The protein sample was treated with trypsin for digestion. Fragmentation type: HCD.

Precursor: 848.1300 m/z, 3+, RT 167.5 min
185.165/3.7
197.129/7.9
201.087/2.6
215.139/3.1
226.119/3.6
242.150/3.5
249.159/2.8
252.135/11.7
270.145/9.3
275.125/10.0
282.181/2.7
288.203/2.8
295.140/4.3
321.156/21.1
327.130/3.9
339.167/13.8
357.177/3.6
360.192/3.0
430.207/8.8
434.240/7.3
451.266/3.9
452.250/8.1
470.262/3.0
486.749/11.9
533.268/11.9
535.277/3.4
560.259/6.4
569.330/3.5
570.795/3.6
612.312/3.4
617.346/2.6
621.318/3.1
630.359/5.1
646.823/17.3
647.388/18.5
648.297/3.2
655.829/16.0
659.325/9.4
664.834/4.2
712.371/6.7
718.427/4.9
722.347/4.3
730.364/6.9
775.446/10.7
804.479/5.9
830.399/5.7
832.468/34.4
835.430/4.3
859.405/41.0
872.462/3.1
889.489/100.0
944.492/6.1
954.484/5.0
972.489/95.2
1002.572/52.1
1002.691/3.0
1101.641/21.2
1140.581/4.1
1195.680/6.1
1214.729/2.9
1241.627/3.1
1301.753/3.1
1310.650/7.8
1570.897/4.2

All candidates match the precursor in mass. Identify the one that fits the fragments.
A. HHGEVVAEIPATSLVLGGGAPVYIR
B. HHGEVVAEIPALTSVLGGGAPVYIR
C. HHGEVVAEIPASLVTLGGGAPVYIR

Answer: A, HHGEVVAEIPATSLVLGGGAPVYIR. Count the b and y ions that match: 26 for A, 21 for B and 20 for C.

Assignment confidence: 0.99
Interpreted peaks:
197.129 → internal PV
201.087 → internal AE
226.119 → internal GAP
252.135 → internal PAT-H2O
270.145 → internal PAT
275.125 → b2+
282.181 → internal IPA
288.203 → y2+
357.177 → internal PATS
360.192 → internal PVY
430.207 → b8++
434.240 → y3-NH3+
451.266 → y3+
470.262 → internal PATSL
486.749 → b9++
535.277 → b10++
560.259 → b5+
569.330 → internal PATSLV
570.795 → b11++
612.312 → b12-H2O++
621.318 → b12++
630.359 → y5-NH3+
647.388 → y5+
655.829 → b13-H2O++
659.325 → b6+
664.834 → b13++
712.371 → b14-H2O++
718.427 → y6+
730.364 → b7+
775.446 → y7+
832.468 → y8+
859.405 → b8+
872.462 → y9-NH3+
889.489 → y9+
944.492 → a9+
954.484 → b9-H2O+
972.489 → b9+
1002.572 → y10+
1101.641 → y11+
1140.581 → b11+
1214.729 → y12+
1241.627 → b12+
1301.753 → y13+
1310.650 → b13-H2O+
1570.897 → y16+